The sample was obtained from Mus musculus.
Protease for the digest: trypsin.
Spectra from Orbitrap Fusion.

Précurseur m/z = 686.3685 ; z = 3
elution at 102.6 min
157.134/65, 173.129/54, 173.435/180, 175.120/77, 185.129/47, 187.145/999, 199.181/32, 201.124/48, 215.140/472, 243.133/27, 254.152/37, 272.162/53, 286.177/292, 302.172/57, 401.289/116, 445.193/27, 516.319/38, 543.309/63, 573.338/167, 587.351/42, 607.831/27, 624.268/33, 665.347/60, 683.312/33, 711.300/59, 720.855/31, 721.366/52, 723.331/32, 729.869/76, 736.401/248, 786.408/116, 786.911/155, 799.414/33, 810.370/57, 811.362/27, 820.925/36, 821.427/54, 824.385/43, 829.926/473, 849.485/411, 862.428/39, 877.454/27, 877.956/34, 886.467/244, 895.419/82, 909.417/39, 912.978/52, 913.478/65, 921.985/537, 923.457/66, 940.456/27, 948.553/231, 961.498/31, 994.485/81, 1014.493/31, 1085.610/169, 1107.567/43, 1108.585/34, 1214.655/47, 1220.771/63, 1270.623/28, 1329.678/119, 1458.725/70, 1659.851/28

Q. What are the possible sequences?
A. TLALSLEDEHVLYGDIIR (confident, 99%)

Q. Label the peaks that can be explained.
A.
- LA-CO internal, 157.134
- LS-CO internal, 173.129
- y1, 175.120
- LA internal, 185.129
- a2, 187.145
- LS internal, 201.124
- b2, 215.140
- LE internal, 243.133
- ALS-H2O internal, 254.152
- ALS internal, 272.162
- b3, 286.177
- y3, 401.289
- SLED internal, 445.193
- y4, 516.319
- y9++, 543.309
- y5, 573.338
- y10++, 607.831
- y11++, 665.347
- y12-H2O++, 720.855
- y12-H2O++ isotope, 721.366
- y12++, 729.869
- y6, 736.401
- y13++, 786.408
- y13++ isotope, 786.911
- y14-H2O++, 820.925
- y14-H2O++ isotope, 821.427
- y14++, 829.926
- y7, 849.485
- y15-H2O++, 877.454
- y15-NH3++, 877.956
- y15++, 886.467
- y16-H2O++, 912.978
- y16-NH3++, 913.478
- y16++, 921.985
- y8, 948.553
- y9, 1085.610
- y10, 1214.655
- y11, 1329.678
- y12, 1458.725

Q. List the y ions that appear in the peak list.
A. y1, y3, y4, y5, y6, y7, y8, y9, y10, y11, y12, y13, y14, y15 and y16.

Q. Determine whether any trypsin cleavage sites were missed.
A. Missed sites: 0.

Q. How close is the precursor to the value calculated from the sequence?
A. The error is -0.2 ppm, given a calculated m/z of 686.3686.